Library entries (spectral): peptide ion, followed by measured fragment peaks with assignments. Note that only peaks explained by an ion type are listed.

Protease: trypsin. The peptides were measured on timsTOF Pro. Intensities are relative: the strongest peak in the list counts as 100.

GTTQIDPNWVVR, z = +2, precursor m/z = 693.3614
398.1800/3.9 internal PNW
458.2227/3.0 internal TQID
559.3242/2.3 y4
563.8074/2.3 y9^2
605.3193/2.5 y10-18^2
614.3279/2.1 y10^2
673.3726/5.6 y5
753.3980/2.5 y6-17
770.4269/100.0 y6
885.4551/71.2 y7
998.5374/30.1 y8
1109.5676/2.0 y9-17
1126.6016/8.4 y9
Confidence: 0.99

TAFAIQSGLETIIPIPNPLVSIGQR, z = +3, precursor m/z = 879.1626
300.1557/4.5 internal GLE
360.1992/2.5 y3
391.1988/3.1 b4
422.2400/2.9 internal PIPN
435.2612/3.9 y8^2
486.2721/3.7 b5-18
560.3120/6.4 y5
632.3446/3.7 b6
659.3806/6.0 y6
869.5195/12.1 y8
983.5502/3.6 y9
1018.5130/13.0 b10
1080.6141/100.0 y10
1119.5537/3.3 b11
1204.6470/4.2 a12
1214.6417/9.7 b12-18
1232.6469/14.7 b12
1290.7473/72.9 y12
1345.7264/33.9 b13
1403.8318/18.0 y13
Confidence: 0.99

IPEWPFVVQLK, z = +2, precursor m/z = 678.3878
371.2243/10.0 y3-17
413.1796/17.4 internal PEW
510.2304/14.6 internal PEWP
571.3231/13.5 internal PFVVQ
621.8430/23.2 y10^2
733.4623/6.8 y6
830.5117/100.0 y7
869.4452/5.8 b7
1016.5941/16.0 y8
1145.6360/10.4 y9
Confidence: 0.99